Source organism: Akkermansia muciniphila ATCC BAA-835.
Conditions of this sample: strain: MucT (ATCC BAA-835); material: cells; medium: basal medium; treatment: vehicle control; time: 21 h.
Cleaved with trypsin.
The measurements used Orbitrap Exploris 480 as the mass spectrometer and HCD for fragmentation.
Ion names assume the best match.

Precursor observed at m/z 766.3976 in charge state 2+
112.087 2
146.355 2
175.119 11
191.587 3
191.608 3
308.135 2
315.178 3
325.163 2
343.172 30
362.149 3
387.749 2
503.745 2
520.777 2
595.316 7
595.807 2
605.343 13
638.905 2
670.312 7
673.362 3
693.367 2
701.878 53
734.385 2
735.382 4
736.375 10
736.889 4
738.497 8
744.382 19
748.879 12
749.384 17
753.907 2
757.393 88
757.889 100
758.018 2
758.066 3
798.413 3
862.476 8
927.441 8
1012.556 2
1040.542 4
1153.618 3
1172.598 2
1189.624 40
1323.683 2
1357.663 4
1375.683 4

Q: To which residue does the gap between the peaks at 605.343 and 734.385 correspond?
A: The spacing comes out at 129.042. That corresponds to glutamate (E), residue mass 129.043.

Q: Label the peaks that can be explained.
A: {"y1": 175.12, "y5": 605.34, "y6": 734.39, "y7": 862.48, "y10": 1189.62, "y10++": 595.32, "y11++": 673.36, "y12++": 701.88, "b3": 343.17, "b6": 670.31, "b7": 798.41, "b8": 927.44, "b9": 1040.54, "b9++": 520.78, "b10": 1153.62, "b12": 1357.66, "y3-NH3": 362.15, "y10-NH3": 1172.60, "y12-NH3++": 693.37, "b3-H2O": 325.16, "a3": 315.18, "precursor-H2O++": 757.39, "precursor-NH3++": 757.89, "imm R-NH3": 112.09}

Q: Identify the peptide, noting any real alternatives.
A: EGRPTEKEILTCR
Estimated confidence: almost certain, 99%